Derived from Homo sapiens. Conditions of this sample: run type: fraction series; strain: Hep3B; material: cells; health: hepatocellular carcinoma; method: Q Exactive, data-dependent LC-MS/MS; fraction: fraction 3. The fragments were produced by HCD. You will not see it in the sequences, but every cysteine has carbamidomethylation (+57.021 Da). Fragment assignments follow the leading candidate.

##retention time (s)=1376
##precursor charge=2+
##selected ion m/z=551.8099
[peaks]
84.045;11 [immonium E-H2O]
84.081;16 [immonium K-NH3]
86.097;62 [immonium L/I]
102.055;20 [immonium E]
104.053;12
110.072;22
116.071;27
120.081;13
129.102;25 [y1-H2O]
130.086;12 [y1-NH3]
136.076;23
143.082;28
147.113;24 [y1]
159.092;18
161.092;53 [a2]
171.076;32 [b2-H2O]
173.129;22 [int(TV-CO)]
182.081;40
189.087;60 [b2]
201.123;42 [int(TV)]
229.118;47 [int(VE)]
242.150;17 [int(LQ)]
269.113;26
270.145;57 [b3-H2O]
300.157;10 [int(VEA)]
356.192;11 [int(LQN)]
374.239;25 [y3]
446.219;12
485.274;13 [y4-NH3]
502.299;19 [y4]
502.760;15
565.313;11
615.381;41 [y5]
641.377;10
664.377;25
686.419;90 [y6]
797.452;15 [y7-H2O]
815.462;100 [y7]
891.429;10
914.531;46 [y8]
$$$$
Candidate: STVEALQNLK
Probability: 99%
Alternative assignments: none
Mods: none | Chemical formula: C47H83N13O17 | Theoretical neutral mass: 1101.6030 Da | Error: +2.0 ppm | Bonds covered: 7 of 9 | Source protein: Acidic leucine-rich nuclear phosphoprotein 32 family member E (ANP32E, Q9BTT0) | Measured neutral mass: 1101.605 Da